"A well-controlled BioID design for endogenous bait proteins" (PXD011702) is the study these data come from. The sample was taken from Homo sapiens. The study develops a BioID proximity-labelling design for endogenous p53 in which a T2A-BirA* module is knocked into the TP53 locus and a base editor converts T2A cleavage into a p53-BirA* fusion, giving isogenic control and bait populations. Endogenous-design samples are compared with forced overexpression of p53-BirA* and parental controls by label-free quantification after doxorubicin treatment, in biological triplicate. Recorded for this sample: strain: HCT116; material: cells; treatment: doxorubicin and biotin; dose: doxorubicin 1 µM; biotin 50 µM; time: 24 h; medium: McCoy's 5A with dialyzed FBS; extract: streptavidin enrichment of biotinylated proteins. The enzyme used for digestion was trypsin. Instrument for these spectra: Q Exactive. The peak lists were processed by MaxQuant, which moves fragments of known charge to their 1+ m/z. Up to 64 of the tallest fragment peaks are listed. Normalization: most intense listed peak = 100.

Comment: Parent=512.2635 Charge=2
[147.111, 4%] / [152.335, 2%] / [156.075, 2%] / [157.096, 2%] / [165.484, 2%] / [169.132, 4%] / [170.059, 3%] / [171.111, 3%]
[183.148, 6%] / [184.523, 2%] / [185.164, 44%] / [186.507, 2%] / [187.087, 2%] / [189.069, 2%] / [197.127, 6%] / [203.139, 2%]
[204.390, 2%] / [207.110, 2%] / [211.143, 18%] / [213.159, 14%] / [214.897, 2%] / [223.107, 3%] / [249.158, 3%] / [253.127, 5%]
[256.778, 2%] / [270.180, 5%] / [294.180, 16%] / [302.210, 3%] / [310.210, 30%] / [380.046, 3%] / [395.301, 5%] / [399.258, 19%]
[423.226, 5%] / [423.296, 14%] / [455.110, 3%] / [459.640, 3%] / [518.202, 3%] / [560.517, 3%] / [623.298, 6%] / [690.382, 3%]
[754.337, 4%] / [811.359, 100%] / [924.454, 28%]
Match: VLGMAEEFK, secure, 99%
Chemical formula: C46H74N10O14S
Theoretical neutral mass: 1022.5107 Da
Matched intensity: 59%
Bonds covered: 7 of 8
Observed mass: 1022.512 Da
Cleavage: one end was not made by the enzyme
Order taken from the database: A5-E6
Annotated peaks:
147.111 → y1
171.111 → int(LG)
185.164 → a2
189.069 → int(GM)
213.159 → b2
270.180 → b3
294.180 → y2
423.226 → y3
623.298 → y5
754.337 → y6
811.359 → y7
924.454 → y8